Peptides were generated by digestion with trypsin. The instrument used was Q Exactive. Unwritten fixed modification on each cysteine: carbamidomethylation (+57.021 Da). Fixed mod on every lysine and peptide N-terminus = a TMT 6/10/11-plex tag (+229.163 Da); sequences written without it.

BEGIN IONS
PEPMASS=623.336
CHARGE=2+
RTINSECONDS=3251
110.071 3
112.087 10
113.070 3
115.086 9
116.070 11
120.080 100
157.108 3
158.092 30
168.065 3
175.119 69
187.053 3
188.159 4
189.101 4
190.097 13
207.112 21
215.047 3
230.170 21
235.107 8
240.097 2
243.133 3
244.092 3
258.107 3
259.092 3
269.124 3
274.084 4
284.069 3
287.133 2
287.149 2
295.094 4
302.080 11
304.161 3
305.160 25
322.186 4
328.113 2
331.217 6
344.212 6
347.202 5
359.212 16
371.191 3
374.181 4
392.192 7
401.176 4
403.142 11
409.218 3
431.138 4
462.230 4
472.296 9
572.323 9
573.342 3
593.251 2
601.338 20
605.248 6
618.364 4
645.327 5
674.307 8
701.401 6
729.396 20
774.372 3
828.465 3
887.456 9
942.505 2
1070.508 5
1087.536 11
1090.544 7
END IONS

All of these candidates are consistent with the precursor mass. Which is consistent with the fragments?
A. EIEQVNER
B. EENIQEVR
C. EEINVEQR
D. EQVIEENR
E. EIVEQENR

EIEQVNER, labeled A.

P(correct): 99%
Fragment matches: 112.087 imm(R-NH3) | 157.108 y1-H2O | 158.092 y1-NH3 | 175.119 y1 | 230.170 whole tag | 287.133 y2-NH3 | 304.161 y2 | 331.217 a1 | 359.212 b1 | 371.191 int. IEQ | 401.176 y3-NH3 | 472.296 b2 | 573.342 a3 | 601.338 b3 | 645.327 y5 | 701.401 a4 | 729.396 b4 | 774.372 y6 | 828.465 b5 | 887.456 y7 | 942.505 b6